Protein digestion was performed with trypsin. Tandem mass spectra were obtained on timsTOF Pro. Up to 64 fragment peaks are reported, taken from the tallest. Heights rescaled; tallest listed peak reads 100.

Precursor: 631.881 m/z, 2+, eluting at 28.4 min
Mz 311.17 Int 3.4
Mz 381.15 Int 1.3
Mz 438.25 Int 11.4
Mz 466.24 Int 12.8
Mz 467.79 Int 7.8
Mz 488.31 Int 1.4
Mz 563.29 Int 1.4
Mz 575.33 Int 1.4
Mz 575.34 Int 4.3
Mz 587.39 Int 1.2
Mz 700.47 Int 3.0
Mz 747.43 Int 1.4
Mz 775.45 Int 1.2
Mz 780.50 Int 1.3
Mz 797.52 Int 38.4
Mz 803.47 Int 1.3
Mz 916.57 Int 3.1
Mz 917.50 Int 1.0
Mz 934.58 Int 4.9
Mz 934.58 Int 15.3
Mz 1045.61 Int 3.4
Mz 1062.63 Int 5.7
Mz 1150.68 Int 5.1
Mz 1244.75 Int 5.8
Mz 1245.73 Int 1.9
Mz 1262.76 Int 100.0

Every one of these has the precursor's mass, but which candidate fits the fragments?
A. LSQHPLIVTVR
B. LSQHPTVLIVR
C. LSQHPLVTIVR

Selected: C, LSQHPLVTIVR. Matching the b and y ions to the spectrum gives 9 for A, 8 for B and 11 for C.

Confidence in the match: 99%
Ion assignments:
ion	m/z
b3-18	311.17
a4	438.25
b4	466.24
y8^2	467.79
y4	488.31
b5	563.29
y10^2	575.34
y5	587.39
y6	700.47
b7	775.45
y7-17	780.50
y7	797.52
y8-18	916.57
y8	934.58
y9-17	1045.61
y9	1062.63
precursor	1262.76